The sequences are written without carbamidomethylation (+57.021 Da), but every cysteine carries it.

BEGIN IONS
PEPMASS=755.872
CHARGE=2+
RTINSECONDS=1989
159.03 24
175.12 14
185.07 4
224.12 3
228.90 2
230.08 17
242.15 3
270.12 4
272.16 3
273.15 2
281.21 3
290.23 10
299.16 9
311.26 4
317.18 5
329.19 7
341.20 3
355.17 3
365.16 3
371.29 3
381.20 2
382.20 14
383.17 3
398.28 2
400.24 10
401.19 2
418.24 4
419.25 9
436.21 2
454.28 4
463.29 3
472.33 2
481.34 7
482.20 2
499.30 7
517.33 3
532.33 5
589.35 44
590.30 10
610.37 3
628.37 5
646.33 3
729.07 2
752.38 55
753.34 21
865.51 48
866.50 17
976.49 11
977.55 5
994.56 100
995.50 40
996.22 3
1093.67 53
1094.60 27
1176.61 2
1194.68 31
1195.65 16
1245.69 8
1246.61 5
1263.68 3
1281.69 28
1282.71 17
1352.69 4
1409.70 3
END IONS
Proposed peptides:
  TGASTVELYGLEDR 99%
Molecular formula: C64H103N17O25 | Intensity explained: 85% | Backbone bonds with an ion: 13 of 13 | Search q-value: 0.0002 | Precursor neutral mass: 1509.729 Da | Order not shown by the fragments: none
Peak assignments: y8 = 994.56 | y6 = 752.38 | y9 = 1093.67 | y7 = 865.51 | y5 = 589.35 | y8 isotope = 995.50 | y10 = 1194.68 | y11 = 1281.69 | y9 isotope = 1094.60 | b2 = 159.03 | y6 isotope = 753.34 | y7 isotope = 866.50 | y11 isotope = 1282.71 | b3 = 230.08 | y10 isotope = 1195.65 | y1 = 175.12 | y8-H2O = 976.49 | b5-H2O = 400.24 | y2 = 290.23 | y5 isotope = 590.30 | y3 = 419.25 | b4-H2O = 299.16 | b6-H2O = 499.30 | y4 = 532.33 | b7-H2O = 628.37 | b4 = 317.18 | y12 = 1352.69 | b5 = 418.24 | y11-H2O = 1263.68 | y2-H2O = 272.16 | b7 = 646.33 | y13 = 1409.70 | b6 = 517.33 | y10-H2O = 1176.61

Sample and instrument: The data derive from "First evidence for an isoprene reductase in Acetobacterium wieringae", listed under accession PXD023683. Sample details: organism: enrichment culture (Acetobacterium wieringae and Comamonas sp.); material: cells; medium: H2/bicarbonate minimal medium; treatment: isoprene; time: 10 days. Proteins were subjected to digestion with trypsin. Mass spectrometer Orbitrap Fusion Lumos, fragmentation HCD. MS2 resolution: low (0.5 m/z tolerance).